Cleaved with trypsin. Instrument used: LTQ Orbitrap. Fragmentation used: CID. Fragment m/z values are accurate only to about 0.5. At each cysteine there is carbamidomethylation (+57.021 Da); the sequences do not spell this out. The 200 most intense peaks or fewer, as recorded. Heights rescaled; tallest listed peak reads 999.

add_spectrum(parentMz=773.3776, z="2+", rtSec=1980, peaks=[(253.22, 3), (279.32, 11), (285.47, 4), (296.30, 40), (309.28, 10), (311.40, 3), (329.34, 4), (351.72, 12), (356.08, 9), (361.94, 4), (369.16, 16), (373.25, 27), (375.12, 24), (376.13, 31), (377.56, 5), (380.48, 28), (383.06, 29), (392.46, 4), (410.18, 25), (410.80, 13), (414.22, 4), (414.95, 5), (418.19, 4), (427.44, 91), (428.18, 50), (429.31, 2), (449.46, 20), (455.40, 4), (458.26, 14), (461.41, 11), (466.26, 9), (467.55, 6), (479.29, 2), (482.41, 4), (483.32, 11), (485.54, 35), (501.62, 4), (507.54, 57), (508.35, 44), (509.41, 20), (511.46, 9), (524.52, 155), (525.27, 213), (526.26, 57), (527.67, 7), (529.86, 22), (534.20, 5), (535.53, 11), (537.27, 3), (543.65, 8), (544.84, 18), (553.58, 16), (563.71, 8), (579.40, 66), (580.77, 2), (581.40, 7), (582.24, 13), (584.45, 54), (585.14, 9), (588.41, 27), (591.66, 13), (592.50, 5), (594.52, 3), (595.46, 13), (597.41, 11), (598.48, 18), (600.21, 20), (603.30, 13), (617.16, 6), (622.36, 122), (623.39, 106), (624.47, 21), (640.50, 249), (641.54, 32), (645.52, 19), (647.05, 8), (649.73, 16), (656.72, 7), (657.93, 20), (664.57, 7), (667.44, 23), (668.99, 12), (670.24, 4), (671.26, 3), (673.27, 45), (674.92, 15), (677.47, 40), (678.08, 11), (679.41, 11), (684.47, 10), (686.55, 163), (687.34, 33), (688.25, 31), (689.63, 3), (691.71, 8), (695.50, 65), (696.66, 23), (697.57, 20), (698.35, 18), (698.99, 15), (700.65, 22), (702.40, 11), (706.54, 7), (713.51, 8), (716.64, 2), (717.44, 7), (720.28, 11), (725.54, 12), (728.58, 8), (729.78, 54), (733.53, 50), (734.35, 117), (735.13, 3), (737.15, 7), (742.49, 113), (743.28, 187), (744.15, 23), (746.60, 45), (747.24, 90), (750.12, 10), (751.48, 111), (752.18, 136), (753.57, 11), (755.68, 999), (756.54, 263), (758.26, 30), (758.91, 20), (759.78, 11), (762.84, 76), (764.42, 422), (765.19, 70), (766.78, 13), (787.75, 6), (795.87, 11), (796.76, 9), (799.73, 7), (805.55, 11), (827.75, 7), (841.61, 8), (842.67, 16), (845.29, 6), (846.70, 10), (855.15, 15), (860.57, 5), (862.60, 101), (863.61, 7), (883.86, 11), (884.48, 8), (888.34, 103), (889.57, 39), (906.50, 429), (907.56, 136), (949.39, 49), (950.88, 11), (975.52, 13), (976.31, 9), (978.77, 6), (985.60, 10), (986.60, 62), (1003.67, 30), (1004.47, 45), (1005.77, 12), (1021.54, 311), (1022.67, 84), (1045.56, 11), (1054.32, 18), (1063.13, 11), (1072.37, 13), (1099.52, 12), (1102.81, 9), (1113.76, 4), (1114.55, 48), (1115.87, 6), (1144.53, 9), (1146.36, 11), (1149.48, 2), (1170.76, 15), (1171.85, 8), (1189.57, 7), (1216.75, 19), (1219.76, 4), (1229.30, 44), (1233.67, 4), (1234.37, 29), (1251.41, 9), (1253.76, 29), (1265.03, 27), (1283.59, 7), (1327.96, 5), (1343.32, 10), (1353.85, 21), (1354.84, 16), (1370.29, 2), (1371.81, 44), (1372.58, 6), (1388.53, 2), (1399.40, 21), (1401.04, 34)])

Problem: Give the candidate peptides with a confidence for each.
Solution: RRPDDTPETMTAR
Conf.: 90%

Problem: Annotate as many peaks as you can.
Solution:
b2-NH3 296.30
b4 525.27
b4 13C 526.26
y5 579.40
b5-H2O 622.36
b5 640.50
b5 13C 641.54
b12++ or y12-H2O++ 686.55
y12++ 695.50
precursor-H2O++ 764.42
y8 906.50
y8 13C 907.56
y9-NH3 1004.47
y9 1021.54
y9 13C 1022.67

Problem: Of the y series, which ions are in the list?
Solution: y5, y8, y9 and y12.

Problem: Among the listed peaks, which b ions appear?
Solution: b4 and b5.

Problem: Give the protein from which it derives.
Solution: Adenylate kinase (adk, A0A7G6RIZ8, Rhizobium leguminosarum), residues 160 to 172.

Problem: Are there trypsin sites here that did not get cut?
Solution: Cleavage did not occur after R1; the total is 1.